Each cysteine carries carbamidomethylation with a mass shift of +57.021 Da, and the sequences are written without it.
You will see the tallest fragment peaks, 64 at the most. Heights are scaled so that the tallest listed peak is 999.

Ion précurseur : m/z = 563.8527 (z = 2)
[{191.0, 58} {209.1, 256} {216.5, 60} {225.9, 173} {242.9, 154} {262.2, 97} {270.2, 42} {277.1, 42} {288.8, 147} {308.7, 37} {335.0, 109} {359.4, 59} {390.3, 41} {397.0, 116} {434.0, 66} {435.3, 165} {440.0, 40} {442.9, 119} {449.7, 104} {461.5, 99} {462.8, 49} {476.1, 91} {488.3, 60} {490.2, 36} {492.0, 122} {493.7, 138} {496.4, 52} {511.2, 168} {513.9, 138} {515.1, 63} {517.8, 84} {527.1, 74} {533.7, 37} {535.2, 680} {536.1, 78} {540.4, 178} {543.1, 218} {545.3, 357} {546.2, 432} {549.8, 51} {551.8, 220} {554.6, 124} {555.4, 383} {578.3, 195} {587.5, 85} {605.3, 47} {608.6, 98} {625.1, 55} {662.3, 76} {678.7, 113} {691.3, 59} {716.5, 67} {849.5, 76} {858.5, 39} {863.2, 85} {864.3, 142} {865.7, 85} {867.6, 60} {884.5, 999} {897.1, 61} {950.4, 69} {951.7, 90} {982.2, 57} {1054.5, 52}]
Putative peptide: NKPTVLVLSR, 0.80
Observed mass: 1125.691 Da
Assignments:
m/z 262.2: y2
m/z 587.5: y5
m/z 884.5: y8
m/z 442.9: y8++
m/z 242.9: b2
m/z 540.4: b5
m/z 865.7: b8
m/z 867.6: y8-NH3
m/z 225.9: b2-NH3

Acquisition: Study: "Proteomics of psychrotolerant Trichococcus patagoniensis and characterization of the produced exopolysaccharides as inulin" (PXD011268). The sample analysed here came from Trichococcus patagoniensis. Experimental condition: strain: DSM 18806T; material: cells; treatment: growth at 30 °C; extract: French press lysate, in-gel tryptic digest; fraction: gel slice a. Enzyme: trypsin. The instrument in this experiment was LTQ Orbitrap; ions were fragmented by CID. Fragment masses are of low resolution, good to about 0.5 m/z.